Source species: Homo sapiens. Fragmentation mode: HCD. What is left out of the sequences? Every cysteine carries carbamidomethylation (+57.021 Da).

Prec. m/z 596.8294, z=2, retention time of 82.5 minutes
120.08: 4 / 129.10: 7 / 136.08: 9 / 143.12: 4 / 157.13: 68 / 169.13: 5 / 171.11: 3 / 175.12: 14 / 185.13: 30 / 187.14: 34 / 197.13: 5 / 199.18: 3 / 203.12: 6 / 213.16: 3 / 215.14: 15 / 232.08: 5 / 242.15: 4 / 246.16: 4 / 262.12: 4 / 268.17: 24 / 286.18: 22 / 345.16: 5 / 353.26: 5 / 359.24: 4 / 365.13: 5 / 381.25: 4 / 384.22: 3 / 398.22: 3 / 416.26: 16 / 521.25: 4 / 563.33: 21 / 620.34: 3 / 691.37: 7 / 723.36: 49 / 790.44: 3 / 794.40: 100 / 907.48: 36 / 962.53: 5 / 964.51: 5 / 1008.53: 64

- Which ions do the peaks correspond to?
    175.12 y1 +R
  246.16 y2 +A
  359.24 y3 +L
  416.26 y4 +G
  563.33 y5 +F
  723.36 y6 +C
  794.40 y7 +A
  907.48 y8 +L
  1008.53 y9 +T
  185.13 b2 +AI
  286.18 b3 +T
  268.17 b3-H2O
  381.25 b4-H2O
  157.13 a2
  143.12 GL-CO internal
  171.11 GL internal
  187.14 IT-CO internal
  197.13 IT-H2O internal
  215.14 IT internal
  232.08 AC internal
  242.15 GLA internal
  345.16 LAC internal
  365.13 CFG internal
  120.08 imm F

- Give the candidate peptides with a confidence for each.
    AITLACFGLAR, 99%

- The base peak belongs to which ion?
  Ion: y7. m/z: 794.40. Corresponds to the last 7 residues (ACFGLAR), charge 1+.

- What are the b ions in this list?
  b2 and b3.

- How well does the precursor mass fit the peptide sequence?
  The m/z calculates to 596.8290, so the error is +0.7 ppm.